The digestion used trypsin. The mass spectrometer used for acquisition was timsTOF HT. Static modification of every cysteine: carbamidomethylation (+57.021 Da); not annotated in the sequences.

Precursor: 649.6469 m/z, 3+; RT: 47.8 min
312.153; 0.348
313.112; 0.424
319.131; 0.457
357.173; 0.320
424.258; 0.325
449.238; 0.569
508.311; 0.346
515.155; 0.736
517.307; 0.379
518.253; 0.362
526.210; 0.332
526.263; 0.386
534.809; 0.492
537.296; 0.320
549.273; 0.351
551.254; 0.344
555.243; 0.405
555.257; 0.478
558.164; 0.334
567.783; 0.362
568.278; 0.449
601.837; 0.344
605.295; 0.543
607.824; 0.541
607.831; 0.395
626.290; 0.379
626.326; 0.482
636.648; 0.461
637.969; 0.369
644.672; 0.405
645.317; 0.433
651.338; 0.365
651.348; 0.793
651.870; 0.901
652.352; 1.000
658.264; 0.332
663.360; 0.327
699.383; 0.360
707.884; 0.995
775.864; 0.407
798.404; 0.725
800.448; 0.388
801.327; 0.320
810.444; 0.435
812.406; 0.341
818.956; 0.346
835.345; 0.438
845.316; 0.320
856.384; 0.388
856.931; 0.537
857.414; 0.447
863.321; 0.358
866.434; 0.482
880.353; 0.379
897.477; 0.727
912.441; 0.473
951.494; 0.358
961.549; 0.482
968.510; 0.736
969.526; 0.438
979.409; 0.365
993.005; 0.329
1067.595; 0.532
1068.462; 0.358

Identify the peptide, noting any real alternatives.
ECNELSFVAVTAHDLNK (confidence 99%)

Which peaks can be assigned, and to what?
357.173,internal-NEL
449.238,y8++
515.155,b4-H2O+
607.831,y11++
626.326,y5+
651.348,y12++
699.383,y13-NH3++
707.884,y13++
798.404,y7+
863.321,b7-NH3+
880.353,b7+
897.477,y8+
951.494,y9-NH3+
968.510,y9+
979.409,b8+
1067.595,y10+